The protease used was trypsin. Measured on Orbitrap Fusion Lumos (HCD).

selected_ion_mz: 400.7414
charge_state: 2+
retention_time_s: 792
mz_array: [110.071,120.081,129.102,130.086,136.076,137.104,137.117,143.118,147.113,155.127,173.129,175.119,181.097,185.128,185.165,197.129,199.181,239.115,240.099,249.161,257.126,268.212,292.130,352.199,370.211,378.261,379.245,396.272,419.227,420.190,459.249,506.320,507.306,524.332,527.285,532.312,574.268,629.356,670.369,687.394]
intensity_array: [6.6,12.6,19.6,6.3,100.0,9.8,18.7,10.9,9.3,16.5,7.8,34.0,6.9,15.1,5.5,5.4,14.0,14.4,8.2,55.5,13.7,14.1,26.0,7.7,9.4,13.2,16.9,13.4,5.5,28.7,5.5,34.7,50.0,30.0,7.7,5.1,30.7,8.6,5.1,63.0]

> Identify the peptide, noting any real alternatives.
LYGAQIK(+8) (confident)

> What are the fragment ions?
155.13: y1, 268.21: y2, 396.27: y3, 524.33: y5, 687.39: y6, 137.12: y1-H2O, 378.26: y3-H2O, 379.25: y3-NH3, 507.31: y5-NH3, 670.37: y6-NH3, 249.16: a2, 257.13: internal-GAQ, 292.13: internal-YGA, 370.21: internal-GAQI, 420.19: internal-YGAQ, 136.08: immonium Y